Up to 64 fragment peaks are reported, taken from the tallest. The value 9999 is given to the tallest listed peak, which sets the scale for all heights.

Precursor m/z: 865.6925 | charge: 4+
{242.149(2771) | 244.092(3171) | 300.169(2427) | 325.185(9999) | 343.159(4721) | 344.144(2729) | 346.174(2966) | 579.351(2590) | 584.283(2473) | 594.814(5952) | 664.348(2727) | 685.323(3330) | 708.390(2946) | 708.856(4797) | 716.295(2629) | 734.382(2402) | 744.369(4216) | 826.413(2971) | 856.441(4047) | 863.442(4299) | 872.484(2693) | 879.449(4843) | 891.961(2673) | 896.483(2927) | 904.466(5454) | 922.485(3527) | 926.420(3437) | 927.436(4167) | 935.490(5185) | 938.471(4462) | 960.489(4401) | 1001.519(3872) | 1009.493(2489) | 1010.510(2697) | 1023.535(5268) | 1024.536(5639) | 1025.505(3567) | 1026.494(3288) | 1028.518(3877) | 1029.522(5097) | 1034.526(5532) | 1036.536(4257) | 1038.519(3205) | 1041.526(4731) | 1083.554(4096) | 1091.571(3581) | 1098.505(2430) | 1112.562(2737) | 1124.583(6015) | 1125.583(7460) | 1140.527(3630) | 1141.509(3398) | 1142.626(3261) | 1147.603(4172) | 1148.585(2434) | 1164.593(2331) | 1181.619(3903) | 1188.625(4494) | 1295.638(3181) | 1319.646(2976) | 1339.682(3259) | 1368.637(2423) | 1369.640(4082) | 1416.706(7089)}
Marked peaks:
- 325.185: b3
- 584.283: b5
- 685.323: b6
- 856.441: y17++
- 891.961: y18++
- 904.466: y9
- 960.489: y19++
- 1001.519: y20-NH3++
- 1023.535: y10-H2O
- 1024.536: y10-H2O 13C
- 1025.505: b19++
- 1041.526: y10
- 1083.554: y21++
- 1098.505: b10
- 1112.562: y11
- 1124.583: y22-NH3++
- 1181.619: y23++
- 1339.682: y13
Call: PNLMQTLEGNPVFVHAGPFANIAHGNSSILADK (prob. 90%)
Calculated monoisotopic mass: 3458.7405 Da
Explained intensity: 31%
Bond coverage: 13 of 32
Precursor neutral mass: 3458.741 Da

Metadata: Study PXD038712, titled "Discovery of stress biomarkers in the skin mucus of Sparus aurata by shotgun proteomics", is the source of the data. Taxonomy: Sparus aurata. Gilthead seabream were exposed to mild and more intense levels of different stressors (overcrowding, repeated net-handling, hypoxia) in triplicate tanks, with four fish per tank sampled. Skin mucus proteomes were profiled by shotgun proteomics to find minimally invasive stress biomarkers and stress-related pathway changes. The sample: material: skin mucus; treatment: hypoxia. The enzyme used for digestion was trypsin. Mass spectrometer: Q Exactive.